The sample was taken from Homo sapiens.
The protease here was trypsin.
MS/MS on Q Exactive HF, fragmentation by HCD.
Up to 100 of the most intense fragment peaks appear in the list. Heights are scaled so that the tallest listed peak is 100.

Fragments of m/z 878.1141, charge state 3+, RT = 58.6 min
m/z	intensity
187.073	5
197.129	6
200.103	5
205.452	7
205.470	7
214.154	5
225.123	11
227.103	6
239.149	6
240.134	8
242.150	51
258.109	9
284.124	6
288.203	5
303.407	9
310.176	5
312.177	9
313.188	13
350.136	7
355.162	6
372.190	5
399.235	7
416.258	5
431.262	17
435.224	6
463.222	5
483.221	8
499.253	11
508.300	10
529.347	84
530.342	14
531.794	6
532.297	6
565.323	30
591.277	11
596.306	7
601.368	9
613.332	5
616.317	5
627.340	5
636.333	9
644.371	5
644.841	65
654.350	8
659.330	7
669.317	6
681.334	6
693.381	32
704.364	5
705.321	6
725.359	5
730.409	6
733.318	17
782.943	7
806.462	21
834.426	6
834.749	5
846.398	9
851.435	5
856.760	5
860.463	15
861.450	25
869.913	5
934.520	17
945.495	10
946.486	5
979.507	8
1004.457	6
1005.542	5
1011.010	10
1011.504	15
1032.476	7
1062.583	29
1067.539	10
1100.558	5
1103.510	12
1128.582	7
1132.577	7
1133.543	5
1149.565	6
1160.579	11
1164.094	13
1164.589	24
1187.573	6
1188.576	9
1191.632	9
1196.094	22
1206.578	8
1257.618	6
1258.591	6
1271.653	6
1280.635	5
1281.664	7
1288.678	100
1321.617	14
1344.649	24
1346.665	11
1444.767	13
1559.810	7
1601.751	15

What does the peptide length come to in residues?
The peptide is 25 residues long.

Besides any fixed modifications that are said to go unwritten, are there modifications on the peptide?
Yes. Modification list: oxidation on M9.

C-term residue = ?
R = arginine.

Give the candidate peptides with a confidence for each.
{"IQAGEIGEM[Oxidation]KDGVPEGAQLQGPVHR": "firm, 99%"}

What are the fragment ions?
GE internal at 187.073, VP internal at 197.129, QA internal at 200.103, a2 at 214.154, b2-NH3 at 225.123, PE internal at 227.103, b2 at 242.150, AGE internal at 258.109, PEG internal at 284.124, y2 at 312.177, b3 at 313.188, PEGA internal at 355.162, PEGAQ internal at 483.221, b5 at 499.253, y4 at 508.300, y10^2 at 531.794, y10^2 isotope at 532.297, y5 at 565.323, PEGAQL internal at 596.306, y12-NH3^2 at 636.333, y12^2 at 644.841, y6 at 693.381, y7 at 806.462, y8 at 934.520, y19^2 at 1011.010, y19^2 isotope at 1011.504, y10 at 1062.583, y20^2 at 1067.539, y22^2 at 1160.579, y23-CH4SO^2 at 1164.094, y23-CH4SO^2 isotope at 1164.589, y23-NH3^2 at 1187.573, b11 at 1188.576, y11 at 1191.632, y23^2 at 1196.094, y12-NH3 at 1271.653, y12 at 1288.678, b13 at 1344.649, y14 at 1444.767, y15 at 1559.810

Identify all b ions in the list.
b2, b3, b5, b11 and b13.

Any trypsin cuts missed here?
1: after K10.

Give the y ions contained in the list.
y2, y4, y5, y6, y7, y8, y10, y11, y12, y14, y15, y19, y20, y22 and y23.

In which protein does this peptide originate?
Y-box-binding protein 3 (YBX3, P16989), residues 259 to 283.